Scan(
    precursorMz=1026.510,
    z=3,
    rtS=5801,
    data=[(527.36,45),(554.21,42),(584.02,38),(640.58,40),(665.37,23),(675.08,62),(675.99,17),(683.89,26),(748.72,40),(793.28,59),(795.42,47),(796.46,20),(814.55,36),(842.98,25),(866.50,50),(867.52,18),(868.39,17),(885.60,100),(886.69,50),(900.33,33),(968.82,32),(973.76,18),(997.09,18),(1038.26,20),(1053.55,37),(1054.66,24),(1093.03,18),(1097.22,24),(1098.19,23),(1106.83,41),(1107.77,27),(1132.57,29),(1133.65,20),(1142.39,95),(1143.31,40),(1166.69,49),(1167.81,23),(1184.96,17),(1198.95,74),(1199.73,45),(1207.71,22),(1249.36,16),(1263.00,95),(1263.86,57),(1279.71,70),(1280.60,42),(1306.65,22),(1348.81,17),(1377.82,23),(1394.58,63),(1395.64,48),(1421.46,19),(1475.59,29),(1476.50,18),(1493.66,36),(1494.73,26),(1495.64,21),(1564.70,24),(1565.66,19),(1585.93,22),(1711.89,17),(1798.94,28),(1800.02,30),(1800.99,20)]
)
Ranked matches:
- RHPFLYAPAILSFAVDFEHALQSC(cam)C(cam)K (almost certain, 99%)
Modified residues: carbamidomethylation on C24 and carbamidomethylation on C25; Theoretical neutral mass: 3076.5052 Da
Assigned peaks:
527.36  b9++
554.21  y4
584.02  b10++
640.58  b11++ or y10++
683.89  b12++
793.28  b14++
795.42  y6
814.55  b6
866.50  y7
885.60  b7
886.69  b7 iso1
900.33  b16++ or y15++
973.76  b17++
1038.26  b18++
1053.55  b9
1054.66  b9 iso1
1097.22  y19++
1106.83  b19++
1132.57  y9 or y20++
1142.39  b20++
1166.69  b10
1167.81  b10 iso1
1198.95  b21++
1263.00  b22++
1279.71  b11 or y10
1306.65  b23++
1348.81  b12-H2O
1394.58  y11
1395.64  y11 iso1
1475.59  y12-H2O
1476.50  y12-H2O iso1
1493.66  y12
1494.73  y12 iso1
1564.70  y13
1565.66  y13 iso1
1711.89  y14
1798.94  b16
1800.02  b16 iso1

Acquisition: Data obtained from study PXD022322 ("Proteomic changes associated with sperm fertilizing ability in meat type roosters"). Taxon: Gallus gallus. Sample details: material: spermatozoa. Digestion enzyme: trypsin. MS used: LTQ Orbitrap Velos. Fragment masses are of low resolution, good to about 0.5 m/z.